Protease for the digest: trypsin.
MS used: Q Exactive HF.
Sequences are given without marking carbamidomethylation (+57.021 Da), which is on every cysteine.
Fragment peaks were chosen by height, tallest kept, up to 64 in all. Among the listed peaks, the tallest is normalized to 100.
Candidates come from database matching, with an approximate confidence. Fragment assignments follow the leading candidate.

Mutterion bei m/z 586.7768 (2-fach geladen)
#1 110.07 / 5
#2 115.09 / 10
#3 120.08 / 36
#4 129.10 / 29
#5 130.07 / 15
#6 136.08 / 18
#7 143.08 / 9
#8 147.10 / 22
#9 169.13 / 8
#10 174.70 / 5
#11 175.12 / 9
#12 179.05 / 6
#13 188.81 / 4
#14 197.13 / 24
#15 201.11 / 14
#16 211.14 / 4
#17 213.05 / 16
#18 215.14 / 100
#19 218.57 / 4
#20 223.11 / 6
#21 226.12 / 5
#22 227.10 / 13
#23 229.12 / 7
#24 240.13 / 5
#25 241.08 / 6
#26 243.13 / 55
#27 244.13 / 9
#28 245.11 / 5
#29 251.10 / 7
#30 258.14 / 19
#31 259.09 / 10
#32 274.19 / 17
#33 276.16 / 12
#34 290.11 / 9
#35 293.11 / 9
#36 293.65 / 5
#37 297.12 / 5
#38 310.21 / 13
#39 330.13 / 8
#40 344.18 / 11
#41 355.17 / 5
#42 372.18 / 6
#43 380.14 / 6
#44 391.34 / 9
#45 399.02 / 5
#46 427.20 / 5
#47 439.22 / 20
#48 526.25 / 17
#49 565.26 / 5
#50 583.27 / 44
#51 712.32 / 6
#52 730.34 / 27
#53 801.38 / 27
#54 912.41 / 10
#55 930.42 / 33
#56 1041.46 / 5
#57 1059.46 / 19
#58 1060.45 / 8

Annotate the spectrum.
| m/z | ion |
|---|---|
| 276.16 | y2+ |
| 439.22 | y3+ |
| 526.25 | y4+ |
| 583.27 | y5+ |
| 730.34 | y6+ |
| 801.38 | y7+ |
| 930.42 | y8+ |
| 1059.46 | y9+ |
| 243.13 | b2+ |
| 372.18 | b3+ |
| 129.10 | y1-H2O+ |
| 258.14 | y2-H2O+ |
| 565.26 | y5-H2O+ |
| 912.41 | y8-H2O+ |
| 215.14 | a2+ |
| 344.18 | a3+ |
| 223.11 | internal SY-CO |
| 241.08 | internal EE-H2O |
| 251.10 | internal SY |
| 259.09 | internal EE |
| 293.11 | internal YE |
| 330.13 | internal EEA |
| 380.14 | internal SYE |
| 120.08 | F immonium |
| 136.08 | Y immonium |

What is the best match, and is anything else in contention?
IEEAFGSYEK (99%)

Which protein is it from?
Superoxide dismutase (L292_1334, S7XYM3, Acinetobacter junii), residues 103 to 112.

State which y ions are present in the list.
y2, y3, y4, y5, y6, y7, y8 and y9.

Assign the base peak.
m/z: 215.14 | Ion: a2+ | Description: the first 2 residues (IE), charge 1+, minus CO

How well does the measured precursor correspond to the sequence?
Since the calculated m/z is 586.7771, the error works out to -0.6 ppm.